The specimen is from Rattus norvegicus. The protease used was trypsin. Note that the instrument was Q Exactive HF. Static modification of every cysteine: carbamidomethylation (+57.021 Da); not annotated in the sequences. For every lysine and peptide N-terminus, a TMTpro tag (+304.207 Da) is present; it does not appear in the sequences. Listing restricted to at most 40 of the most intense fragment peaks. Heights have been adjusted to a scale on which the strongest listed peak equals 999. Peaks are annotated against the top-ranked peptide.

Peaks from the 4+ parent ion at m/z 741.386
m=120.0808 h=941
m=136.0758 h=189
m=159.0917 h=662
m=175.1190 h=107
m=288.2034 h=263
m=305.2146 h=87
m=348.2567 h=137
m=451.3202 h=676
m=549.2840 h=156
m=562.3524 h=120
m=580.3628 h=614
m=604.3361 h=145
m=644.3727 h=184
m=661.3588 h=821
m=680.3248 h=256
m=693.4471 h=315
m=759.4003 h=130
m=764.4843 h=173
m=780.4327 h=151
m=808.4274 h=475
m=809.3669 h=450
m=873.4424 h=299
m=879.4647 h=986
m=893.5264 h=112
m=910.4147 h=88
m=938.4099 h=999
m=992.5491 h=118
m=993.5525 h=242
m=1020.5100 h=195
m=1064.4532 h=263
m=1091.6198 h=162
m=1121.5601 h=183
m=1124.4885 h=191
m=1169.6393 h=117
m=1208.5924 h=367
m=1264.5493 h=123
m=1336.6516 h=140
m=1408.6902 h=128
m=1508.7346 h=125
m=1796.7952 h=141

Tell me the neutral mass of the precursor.
Computed: 2961.515 Da. Method: (m/z − 1.00728) × 4.

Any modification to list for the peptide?
None.

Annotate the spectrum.
y1 +R 175.1190
y2 +L 288.2034
y5 +LQD 644.3727
y6 +D 759.4003
y7 +N 873.4424
y8 +F 1020.5100
y9 +T 1121.5601
y10 +S 1208.5924
y11 +Q 1336.6516
y13 +TA 1508.7346
b3 +NGQ 604.3361
b4 +G 661.3588
b5 +F 808.4274
b6 +A 879.4647
b7 +L 992.5491
b8 +V 1091.6198
a5 780.4327
F immonium 120.0808
Y immonium 136.0758
cleaved tag 305.2146

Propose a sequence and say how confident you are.
NGQGFALVYSITAQSTFNDLQDLR 0.99

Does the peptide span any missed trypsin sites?
No site was missed.

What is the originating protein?
Ras-related protein Rap-1A (Rap1a, P62836), residues 74 to 97; it is shared, with other genes numbering 3.

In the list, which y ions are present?
y1, y2, y5, y6, y7, y8, y9, y10, y11 and y13.

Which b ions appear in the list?
b3, b4, b5, b6, b7 and b8.